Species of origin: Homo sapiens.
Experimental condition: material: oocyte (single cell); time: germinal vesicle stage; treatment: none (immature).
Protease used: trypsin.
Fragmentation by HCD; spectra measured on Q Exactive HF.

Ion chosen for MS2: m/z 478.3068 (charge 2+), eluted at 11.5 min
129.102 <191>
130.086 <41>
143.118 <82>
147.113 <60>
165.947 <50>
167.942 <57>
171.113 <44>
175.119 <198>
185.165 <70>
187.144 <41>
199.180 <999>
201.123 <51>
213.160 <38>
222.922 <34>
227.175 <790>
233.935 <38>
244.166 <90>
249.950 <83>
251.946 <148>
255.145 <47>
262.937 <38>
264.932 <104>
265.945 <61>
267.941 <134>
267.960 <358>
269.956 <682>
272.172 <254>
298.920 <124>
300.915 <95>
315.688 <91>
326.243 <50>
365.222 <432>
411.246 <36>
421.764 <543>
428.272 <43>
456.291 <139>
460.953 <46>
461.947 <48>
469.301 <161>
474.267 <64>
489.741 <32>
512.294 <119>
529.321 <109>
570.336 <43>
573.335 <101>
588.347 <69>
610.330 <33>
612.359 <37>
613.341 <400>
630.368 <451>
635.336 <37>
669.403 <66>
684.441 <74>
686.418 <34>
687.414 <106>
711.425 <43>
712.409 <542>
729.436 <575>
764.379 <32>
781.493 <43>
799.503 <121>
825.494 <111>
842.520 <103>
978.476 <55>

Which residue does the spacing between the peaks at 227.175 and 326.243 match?
A difference of 99.068 is observed; it matches valine (V), residue mass 99.068.

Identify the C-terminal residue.
Arginine, i.e. R.

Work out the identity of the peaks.
y1 at 175.119; int LV-CO at 185.165; a2 at 199.180; int VT at 201.123; int LV at 213.160; b2 at 227.175; y2-NH3 at 255.145; y2 at 272.172; y5++ at 315.688; b3 at 326.243; y6++ at 365.222; y3-NH3 at 411.246; y7++ at 421.764; y3 at 428.272; parent-H2O++ at 469.301; y4-NH3 at 512.294; y4 at 529.321; y5-H2O at 612.359; y5-NH3 at 613.341; y5 at 630.368; b6 at 684.441; y6-H2O at 711.425; y6-NH3 at 712.409; y6 at 729.436; b7 at 781.493; y7-NH3 at 825.494; y7 at 842.520

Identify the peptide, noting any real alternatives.
LLVTTRPR
Posterior probability: 99%

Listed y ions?
y1, y2, y3, y4, y5, y6 and y7.

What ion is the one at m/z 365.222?
m/z 365.222 is identified as y6++, representing the last 6 residues (VTTRPR), charge 2+.